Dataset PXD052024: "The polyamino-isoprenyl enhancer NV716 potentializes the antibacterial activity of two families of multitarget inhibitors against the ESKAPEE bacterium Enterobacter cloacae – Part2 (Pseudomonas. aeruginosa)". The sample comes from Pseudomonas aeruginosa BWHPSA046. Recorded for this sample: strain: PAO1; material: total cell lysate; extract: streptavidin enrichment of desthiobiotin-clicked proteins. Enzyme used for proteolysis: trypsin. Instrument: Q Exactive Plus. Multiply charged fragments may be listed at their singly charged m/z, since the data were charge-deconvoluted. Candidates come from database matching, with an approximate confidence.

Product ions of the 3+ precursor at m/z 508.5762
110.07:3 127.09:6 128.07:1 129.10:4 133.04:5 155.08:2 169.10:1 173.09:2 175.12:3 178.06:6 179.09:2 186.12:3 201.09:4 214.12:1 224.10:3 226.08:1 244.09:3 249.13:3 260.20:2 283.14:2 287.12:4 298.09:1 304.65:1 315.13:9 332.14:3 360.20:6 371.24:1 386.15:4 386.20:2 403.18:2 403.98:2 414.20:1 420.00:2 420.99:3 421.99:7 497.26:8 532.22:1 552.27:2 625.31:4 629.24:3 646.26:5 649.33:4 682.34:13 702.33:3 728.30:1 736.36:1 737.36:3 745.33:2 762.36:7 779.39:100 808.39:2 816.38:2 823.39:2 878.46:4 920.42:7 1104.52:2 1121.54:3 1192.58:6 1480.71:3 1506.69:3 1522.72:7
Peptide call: [Carbamyl]-C[Carbamidomethyl]KAENVPGQHGQR (possible, 60%) or C[Carbamidomethyl]K[Carbamyl]AENVPGQHGQR (unlikely, 30%)
Localization is not certain.
Taxon: Pseudomonas aeruginosa
Ions assigned (best match): 110.07 is imm H, 127.09 is int PG-28, 133.04 is imm C(cam), 155.08 is int PG, 173.09 is int AE-28, 175.12 is y1, 186.12 is int NV-28, 201.09 is int AE, 214.12 is int NV, 226.08 is int EN-18, 244.09 is int EN, 249.13 is y4(2+), 283.14 is int PGQ, 304.65 is y5-17(2+), 332.14 is b2, 360.20 is y3, 386.15 is b3-17, 403.18 is b3, 414.20 is int AENV, 497.26 is y4, 532.22 is b4, 552.27 is y10-18(2+), 625.31 is y5, 629.24 is b5-17, 646.26 is b5, 682.34 is y6, 728.30 is b6-17, 745.33 is b6, 762.36 is y7-17, 779.39 is y7, 878.46 is y8, 1104.52 is y10-17, 1121.54 is y10, 1192.58 is y11